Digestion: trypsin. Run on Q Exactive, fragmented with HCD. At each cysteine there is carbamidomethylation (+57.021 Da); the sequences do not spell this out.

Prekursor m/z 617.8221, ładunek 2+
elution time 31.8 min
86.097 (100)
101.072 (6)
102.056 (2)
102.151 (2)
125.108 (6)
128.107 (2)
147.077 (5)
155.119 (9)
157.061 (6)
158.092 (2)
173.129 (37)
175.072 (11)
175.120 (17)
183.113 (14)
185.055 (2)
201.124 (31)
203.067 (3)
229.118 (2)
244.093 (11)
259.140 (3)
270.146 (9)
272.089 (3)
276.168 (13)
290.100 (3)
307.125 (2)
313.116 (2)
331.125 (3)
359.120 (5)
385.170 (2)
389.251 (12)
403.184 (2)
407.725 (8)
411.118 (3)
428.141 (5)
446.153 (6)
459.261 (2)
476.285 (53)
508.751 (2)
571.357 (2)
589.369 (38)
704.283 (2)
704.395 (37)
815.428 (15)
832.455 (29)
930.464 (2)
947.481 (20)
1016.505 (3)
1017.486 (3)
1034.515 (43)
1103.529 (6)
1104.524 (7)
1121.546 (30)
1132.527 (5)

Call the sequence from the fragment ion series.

Converting the precursor at m/z 617.8221 (2+) to neutral mass gives 1233.630 Da.

y series (read from the C-terminus; start 19.018, water plus a proton):
y1 175.120: +156.102 = R
y2 276.168: +101.048 = T
y3 389.251: +113.083 = L/I
y4 476.285: +87.034 = S
y5 589.369: +113.084 = L/I
y6 704.395: +115.026 = D
y7 832.455: +128.060 = Q
y8 947.481: +115.026 = D
y9 1034.515: +87.034 = S
y10 1121.546: +87.031 = S
Delta (MH+ - last y): 113.09 = L/I

The b series goes from the N-terminus, and its starting value is a proton (1.007):
b2 201.124: +200.117 = possibly L/I + S, or T + V
b4 403.184: +202.060 = possibly A + M, or D + S

Peptide: LSSDQDISLTR | calculated mass: 1233.620 Da. The steps do not tell L from I, so the letters chosen there are not shown by the ladders.

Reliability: 0.99
Peak assignments:
mz,ion
86.10,L/I immonium
101.07,Q immonium
147.08,internal SS-28
157.06,internal SS-18
158.09,y1-17
173.13,a2
175.07,internal SS
175.12,y1
183.11,b2-18
185.06,internal SD-18
201.12,b2
203.07,internal SD
229.12,internal DI
244.09,internal DQ
259.14,y2-17
270.15,b3-18
272.09,internal SSD-18
276.17,y2
290.10,internal SSD
313.12,internal SDQ-18
331.13,internal SDQ
359.12,internal DQD
385.17,b4-18
389.25,y3
403.18,b4
407.73,y7-18(2+)
446.15,internal SDQD
459.26,y4-17
476.29,y4
508.75,y9-18(2+)
571.36,y5-18
589.37,y5
704.40,y6
815.43,y7-17
832.46,y7
930.46,y8-17
947.48,y8
1016.51,y9-18
1017.49,y9-17
1034.52,y9
1103.53,y10-18
1104.52,y10-17
1121.55,y10